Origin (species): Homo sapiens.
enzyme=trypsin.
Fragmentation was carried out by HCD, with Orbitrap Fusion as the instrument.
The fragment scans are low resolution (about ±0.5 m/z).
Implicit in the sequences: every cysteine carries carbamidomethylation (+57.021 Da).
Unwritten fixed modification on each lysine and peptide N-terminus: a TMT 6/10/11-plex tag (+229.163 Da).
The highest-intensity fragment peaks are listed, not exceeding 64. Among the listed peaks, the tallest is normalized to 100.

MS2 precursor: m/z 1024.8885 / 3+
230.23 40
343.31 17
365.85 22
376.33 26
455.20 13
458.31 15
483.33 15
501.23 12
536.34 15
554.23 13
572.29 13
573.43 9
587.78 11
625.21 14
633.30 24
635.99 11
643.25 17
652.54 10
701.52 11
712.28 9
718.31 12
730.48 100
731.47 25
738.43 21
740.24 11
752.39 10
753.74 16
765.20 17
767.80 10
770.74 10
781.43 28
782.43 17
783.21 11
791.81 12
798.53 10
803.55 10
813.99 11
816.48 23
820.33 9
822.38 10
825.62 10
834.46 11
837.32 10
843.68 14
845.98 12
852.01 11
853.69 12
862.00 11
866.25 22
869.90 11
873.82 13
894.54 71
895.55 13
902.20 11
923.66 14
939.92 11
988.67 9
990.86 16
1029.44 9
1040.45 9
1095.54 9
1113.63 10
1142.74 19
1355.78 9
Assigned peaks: 376.33 -> y1 | 536.34 -> y2 | 633.30 -> y3 | 730.48 -> y4 | 365.85 -> y4++ | 1142.74 -> y8 | 343.31 -> b1 | 458.31 -> b2 | 652.54 -> b4 | 781.43 -> b5 | 894.54 -> b6 | 816.48 -> b13++ | 866.25 -> b14++ | 843.68 -> y5 or y13-H2O++ | 731.47 -> y4 isotope | 782.43 -> b5 isotope | 895.55 -> b6 isotope
Candidate: LDGHELPPPIAFDVEAPTTLPPCK
How sure: 0.99
Could also be: none found
Mods: only the fixed ones | Molecular formula: C135[13C]8H224N30[15N]2O40S | Calculated mass: 3071.6407 Da | Error: +1.0 ppm | Protein: Nuclear RNA export factor 1 (NXF1, Q9UBU9) | Location: 351-374 | Organism: Homo sapiens | Neutral mass: 3071.644 Da | Order taken from the database: G3-H4, P7-D13, E15-A16, P17-L20